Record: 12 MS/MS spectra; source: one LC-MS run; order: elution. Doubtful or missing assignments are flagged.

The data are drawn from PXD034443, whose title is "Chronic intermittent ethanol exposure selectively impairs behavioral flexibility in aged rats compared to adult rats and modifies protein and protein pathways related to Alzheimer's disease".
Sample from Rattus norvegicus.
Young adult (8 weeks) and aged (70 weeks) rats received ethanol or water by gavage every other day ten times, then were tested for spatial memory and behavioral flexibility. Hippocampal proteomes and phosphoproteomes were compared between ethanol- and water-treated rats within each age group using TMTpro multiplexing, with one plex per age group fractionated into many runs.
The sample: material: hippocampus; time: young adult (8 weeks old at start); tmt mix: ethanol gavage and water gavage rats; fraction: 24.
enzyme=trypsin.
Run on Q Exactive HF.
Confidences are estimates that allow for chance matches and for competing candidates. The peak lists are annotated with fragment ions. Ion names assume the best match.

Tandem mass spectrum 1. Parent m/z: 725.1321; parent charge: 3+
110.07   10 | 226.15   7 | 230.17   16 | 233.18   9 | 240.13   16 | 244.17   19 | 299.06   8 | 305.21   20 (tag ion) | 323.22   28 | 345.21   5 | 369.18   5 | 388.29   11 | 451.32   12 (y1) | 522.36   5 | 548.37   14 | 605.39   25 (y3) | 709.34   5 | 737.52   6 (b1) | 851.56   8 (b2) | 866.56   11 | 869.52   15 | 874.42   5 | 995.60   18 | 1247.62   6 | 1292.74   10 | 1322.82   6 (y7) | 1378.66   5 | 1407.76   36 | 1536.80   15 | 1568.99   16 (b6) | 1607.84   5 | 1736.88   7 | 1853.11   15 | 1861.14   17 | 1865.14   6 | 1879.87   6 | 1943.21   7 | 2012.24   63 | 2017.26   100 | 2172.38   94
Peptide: (+304.21)-K(+304.21)NPTSK(+304.21)PGK(+304.21)
Chance of being right: 0.90
Other candidates: none close

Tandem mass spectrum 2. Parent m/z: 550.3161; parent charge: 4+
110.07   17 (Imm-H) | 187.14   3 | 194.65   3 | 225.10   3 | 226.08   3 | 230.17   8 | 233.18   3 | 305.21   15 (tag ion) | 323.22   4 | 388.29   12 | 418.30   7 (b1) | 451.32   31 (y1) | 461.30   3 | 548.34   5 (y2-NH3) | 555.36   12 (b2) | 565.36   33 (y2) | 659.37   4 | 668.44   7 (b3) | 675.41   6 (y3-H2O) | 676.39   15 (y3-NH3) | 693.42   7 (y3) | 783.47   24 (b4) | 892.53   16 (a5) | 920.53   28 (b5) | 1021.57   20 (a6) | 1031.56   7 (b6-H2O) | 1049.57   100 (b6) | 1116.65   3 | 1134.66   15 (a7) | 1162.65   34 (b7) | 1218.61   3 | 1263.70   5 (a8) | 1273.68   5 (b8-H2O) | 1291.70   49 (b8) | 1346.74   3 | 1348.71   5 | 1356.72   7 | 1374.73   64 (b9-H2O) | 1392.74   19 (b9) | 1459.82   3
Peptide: (+304.21)-LHIDHEIETLQNK(+304.21)
Chance of being right: 0.99
Other candidates: none close

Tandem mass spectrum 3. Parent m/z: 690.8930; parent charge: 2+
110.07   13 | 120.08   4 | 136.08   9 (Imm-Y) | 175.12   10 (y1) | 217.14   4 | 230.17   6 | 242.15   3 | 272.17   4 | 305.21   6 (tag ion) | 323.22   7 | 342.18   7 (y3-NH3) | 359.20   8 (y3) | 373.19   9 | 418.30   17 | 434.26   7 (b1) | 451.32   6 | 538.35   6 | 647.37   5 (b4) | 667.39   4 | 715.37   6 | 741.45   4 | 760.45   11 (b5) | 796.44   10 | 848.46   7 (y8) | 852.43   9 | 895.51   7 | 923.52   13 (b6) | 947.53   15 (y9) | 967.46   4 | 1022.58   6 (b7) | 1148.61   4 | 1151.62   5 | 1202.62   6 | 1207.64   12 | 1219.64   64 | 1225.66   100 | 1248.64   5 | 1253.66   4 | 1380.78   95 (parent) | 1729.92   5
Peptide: (+304.21)-EVGGLYVPSR
Chance of being right: 0.99
Other candidates: none close

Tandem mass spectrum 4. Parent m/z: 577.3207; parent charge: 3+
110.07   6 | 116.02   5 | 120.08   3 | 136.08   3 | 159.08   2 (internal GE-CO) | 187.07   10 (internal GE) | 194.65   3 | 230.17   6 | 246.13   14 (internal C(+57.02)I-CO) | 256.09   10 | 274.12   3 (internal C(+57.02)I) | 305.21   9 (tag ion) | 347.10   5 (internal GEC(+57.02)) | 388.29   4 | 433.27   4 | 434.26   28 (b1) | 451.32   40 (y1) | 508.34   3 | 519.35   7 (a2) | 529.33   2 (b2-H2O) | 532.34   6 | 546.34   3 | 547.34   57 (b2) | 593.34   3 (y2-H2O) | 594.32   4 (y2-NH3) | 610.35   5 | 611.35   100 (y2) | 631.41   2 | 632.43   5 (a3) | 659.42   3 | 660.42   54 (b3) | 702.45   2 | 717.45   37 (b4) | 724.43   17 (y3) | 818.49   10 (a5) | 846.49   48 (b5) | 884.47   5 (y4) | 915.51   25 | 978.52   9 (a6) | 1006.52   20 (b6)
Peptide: (+304.21)-EIIGEC(+57.02)IC(+57.02)K(+304.21)
Chance of being right: 0.99
Other candidates: none close

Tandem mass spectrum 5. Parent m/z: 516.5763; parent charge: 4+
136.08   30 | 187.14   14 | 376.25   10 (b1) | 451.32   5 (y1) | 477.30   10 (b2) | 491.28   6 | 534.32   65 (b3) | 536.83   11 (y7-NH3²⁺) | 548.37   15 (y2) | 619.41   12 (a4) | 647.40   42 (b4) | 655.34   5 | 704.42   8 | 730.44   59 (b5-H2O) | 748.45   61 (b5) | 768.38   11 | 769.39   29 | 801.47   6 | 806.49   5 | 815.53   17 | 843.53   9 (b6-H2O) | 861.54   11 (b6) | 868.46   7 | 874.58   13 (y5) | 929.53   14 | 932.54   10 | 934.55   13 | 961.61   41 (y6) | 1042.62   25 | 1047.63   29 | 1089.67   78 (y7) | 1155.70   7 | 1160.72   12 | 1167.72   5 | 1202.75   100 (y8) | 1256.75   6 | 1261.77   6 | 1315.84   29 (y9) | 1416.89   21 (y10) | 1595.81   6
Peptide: (+304.21)-ATGLTILQSGIRPK(+304.21)
Chance of being right: 0.99
Other candidates: none close

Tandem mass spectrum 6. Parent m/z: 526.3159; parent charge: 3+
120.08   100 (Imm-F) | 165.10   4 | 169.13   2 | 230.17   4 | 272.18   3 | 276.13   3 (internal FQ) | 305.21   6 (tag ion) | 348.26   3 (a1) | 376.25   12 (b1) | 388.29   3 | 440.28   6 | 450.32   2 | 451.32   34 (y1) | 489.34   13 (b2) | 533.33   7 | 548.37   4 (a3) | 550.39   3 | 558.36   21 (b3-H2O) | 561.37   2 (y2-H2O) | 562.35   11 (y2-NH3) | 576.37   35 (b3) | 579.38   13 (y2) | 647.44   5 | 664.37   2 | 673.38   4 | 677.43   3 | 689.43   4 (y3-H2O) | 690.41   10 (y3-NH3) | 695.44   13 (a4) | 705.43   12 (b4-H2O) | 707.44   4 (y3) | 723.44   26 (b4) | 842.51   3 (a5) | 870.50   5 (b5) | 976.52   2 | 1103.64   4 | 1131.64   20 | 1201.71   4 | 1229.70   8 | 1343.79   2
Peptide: (+304.21)-ALSFFQQK(+304.21)
Chance of being right: 0.99
Other candidates: none close

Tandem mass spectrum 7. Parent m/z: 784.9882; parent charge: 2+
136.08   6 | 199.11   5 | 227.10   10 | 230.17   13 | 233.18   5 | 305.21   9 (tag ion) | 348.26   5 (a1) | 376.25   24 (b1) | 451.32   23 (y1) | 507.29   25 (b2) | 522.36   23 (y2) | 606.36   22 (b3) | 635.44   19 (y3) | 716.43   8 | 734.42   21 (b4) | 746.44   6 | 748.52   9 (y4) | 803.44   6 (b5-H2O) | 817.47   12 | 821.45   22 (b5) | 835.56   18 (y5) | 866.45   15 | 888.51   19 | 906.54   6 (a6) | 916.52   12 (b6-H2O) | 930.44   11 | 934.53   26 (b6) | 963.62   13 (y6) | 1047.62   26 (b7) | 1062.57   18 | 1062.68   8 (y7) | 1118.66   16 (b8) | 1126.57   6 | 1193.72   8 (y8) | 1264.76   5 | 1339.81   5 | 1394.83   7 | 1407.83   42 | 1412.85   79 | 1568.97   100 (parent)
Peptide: (+304.21)-AMVQSLLAK(+304.21)
Chance of being right: 0.99
Other candidates: none close

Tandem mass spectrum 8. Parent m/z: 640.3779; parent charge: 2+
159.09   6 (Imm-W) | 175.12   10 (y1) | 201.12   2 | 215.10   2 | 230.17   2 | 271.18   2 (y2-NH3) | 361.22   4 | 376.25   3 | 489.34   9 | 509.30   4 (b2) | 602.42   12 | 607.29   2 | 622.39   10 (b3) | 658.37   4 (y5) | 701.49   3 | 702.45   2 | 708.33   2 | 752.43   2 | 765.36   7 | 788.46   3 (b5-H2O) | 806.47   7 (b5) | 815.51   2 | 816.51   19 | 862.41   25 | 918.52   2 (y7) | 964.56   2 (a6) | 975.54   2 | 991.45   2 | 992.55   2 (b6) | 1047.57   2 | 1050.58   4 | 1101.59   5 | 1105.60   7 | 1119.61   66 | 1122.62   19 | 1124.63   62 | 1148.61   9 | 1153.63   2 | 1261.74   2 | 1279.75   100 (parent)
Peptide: (+304.21)-GFLPSWLR
Chance of being right: 0.90
Other candidates: none close
Further peaks fit a co-eluting peptide: (+304.21)-AILVDLEPGTMDSVR (3+, m/z 640.69): y3 361.22, b2 489.34, b3 602.42, y5 607.29, b4 701.49, y6 708.33, y7 765.36, b5 816.51, y8 862.41, y9 991.45

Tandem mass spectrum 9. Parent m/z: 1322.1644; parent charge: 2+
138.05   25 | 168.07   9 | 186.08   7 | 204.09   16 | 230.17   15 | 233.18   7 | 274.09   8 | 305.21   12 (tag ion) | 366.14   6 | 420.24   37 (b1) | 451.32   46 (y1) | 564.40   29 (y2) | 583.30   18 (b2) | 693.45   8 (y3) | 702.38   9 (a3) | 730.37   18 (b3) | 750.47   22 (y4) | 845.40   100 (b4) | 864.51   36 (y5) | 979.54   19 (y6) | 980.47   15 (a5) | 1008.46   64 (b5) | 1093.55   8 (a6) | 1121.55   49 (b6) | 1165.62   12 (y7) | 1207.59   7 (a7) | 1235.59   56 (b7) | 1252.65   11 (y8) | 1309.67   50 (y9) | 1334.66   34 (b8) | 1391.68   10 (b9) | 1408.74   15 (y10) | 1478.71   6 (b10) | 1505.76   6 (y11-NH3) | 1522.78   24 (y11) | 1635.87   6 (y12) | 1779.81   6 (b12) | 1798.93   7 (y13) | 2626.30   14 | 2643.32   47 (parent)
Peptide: (+304.21)-DYFDYINVGSWDNGELK(+304.21)
Chance of being right: 0.99
Other candidates: none close

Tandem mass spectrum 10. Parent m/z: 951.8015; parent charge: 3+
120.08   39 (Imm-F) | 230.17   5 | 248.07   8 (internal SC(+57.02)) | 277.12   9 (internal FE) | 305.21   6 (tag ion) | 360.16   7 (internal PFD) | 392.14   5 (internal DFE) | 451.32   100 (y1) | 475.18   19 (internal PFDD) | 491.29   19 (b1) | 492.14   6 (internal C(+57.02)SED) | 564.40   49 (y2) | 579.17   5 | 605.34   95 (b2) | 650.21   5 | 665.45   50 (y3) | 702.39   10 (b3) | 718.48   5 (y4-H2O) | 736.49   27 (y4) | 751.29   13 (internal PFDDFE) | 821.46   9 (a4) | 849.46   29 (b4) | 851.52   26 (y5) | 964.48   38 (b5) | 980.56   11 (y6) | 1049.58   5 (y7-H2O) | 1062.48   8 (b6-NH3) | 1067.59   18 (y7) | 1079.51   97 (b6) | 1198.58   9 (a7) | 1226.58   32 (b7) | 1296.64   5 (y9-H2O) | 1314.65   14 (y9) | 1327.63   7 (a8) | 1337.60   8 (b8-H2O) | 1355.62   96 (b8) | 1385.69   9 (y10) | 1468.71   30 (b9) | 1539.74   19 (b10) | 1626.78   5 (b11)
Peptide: (+304.21)-WNPFDDFEIASC(+57.02)SEDATIK(+304.21)
Chance of being right: 0.99
Other candidates: none close

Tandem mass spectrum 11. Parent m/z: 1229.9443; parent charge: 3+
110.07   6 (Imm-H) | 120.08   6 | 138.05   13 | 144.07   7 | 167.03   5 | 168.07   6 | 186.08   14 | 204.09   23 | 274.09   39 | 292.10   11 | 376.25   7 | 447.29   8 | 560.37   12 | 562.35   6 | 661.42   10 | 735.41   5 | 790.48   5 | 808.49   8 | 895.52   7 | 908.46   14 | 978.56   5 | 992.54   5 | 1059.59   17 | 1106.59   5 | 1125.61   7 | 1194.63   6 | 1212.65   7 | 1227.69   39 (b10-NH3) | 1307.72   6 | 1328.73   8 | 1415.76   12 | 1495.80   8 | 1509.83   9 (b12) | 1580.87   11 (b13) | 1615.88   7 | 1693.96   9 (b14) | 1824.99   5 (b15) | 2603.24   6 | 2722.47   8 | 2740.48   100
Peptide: (+304.21)-SALQAIGVEAHQAIMIGDDIVGDVGGAQQC(+57.02)GM(+15.99)R
Chance of being right: 0.55
Other candidates: (+304.21)-SALQAIGVEAHQAIM(+15.99)IGDDIVGDVGGAQQC(+57.02)GMR (prob. 0.05)
The peaks do not settle the modification site.

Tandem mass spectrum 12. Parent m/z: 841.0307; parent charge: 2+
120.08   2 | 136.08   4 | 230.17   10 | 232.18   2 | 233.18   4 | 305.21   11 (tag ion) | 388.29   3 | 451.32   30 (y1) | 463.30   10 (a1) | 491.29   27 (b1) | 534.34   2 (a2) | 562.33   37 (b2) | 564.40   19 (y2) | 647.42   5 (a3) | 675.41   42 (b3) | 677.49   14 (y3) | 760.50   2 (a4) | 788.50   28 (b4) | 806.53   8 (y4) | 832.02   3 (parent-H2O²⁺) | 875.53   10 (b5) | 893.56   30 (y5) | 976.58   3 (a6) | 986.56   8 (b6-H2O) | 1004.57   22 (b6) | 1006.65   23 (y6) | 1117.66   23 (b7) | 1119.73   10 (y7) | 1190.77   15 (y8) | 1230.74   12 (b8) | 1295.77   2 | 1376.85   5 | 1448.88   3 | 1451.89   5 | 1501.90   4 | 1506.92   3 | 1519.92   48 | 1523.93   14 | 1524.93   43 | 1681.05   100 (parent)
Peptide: (+304.21)-WAIISELLK(+304.21)
Chance of being right: 0.99
Other candidates: none close